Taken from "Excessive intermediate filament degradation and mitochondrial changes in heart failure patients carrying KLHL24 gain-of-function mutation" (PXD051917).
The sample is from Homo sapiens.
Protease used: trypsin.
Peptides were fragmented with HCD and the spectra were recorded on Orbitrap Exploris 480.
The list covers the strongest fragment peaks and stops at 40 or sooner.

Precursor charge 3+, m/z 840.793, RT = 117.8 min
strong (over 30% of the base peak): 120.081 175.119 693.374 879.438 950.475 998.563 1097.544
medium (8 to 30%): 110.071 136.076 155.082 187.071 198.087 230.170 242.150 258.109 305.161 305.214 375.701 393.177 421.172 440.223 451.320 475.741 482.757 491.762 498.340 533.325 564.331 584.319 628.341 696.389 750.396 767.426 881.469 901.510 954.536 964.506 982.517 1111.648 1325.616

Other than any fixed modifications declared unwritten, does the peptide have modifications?
Yes. Mods: a TMTpro tag on the N-terminus.

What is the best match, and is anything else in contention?
[+304.2071]-STAEGEAFIQALPGSGTTPLLR 0.99

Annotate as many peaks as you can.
[(120.081, "imm(F)"), (155.082, "int PG"), (175.119, "y1+"), (187.071, "int EG"), (242.150, "int IQ"), (258.109, "int AEG"), (305.214, "intact tag"), (498.340, "y4+"), (564.331, "b3+"), (693.374, "b4+"), (750.396, "b5+"), (879.438, "b6+"), (901.510, "y9+"), (950.475, "b7+"), (998.563, "y10+"), (1097.544, "b8+"), (1111.648, "y11+")]
Likely interfering peptide: [+304.2071]-DLYANTVLSGGTTMYPGIADR (3+), giving b2+ 533.325, y6+ 628.341, b3+ 696.389, b4+ 767.426, b5+ 881.469, b6+ 982.517, y13+ 1325.616